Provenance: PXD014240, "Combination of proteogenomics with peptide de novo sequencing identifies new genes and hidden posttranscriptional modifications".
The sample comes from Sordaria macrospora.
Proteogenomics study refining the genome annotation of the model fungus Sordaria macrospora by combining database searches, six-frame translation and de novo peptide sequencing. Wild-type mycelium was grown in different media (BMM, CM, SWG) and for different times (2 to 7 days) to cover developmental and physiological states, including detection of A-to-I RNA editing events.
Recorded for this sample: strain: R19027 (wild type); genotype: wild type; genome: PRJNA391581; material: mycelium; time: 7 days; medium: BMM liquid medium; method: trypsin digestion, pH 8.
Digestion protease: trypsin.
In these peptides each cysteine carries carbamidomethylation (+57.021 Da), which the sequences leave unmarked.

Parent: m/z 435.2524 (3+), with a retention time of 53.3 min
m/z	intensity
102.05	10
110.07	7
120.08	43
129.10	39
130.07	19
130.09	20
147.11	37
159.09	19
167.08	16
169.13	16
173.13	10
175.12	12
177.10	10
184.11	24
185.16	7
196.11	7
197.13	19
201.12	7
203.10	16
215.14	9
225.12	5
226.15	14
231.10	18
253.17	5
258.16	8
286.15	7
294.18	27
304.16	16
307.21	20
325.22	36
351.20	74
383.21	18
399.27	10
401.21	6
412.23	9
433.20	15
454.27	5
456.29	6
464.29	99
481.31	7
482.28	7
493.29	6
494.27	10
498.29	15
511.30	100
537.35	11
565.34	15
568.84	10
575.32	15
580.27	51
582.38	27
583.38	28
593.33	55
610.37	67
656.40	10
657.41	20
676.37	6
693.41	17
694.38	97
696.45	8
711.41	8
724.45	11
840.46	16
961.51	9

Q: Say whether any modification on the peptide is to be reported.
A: No.

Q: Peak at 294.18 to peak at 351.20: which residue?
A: It works out to 57.02, which fits glycine (G) (residue mass 57.02).

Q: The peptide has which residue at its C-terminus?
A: Lysine, written K.

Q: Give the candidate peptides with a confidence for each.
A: KPVWVTELGFK (99%)

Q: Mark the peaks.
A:
m/z 120.08: Imm-F
m/z 129.10: y1-18
m/z 130.09: y1-17
m/z 147.11: y1
m/z 159.09: Imm-W
m/z 169.13: internal PV-28
m/z 173.13: internal VT-28
m/z 197.13: internal PV
m/z 201.12: internal VT
m/z 203.10: internal TE-28
m/z 226.15: b2
m/z 231.10: internal TE
m/z 258.16: internal VW-28
m/z 286.15: internal VW
m/z 294.18: y2
m/z 307.21: b3-18
m/z 325.22: b3
m/z 351.20: y3
m/z 383.21: internal PVW
m/z 464.29: y4
m/z 482.28: internal PVWV
m/z 493.29: b4-18
m/z 494.27: b4-17
m/z 511.30: b4
m/z 575.32: y5-18
m/z 582.38: a5
m/z 593.33: y5
m/z 610.37: b5
m/z 676.37: y6-18
m/z 693.41: b6-18
m/z 694.38: y6
m/z 711.41: b6
m/z 840.46: b7
m/z 961.51: y8-18

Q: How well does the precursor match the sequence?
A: Using the theoretical m/z of 435.2518, one obtains an error of +1.3 ppm.

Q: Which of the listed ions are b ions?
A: b2, b3, b4, b5, b6 and b7.

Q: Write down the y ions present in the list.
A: y1, y2, y3, y4, y5 and y6.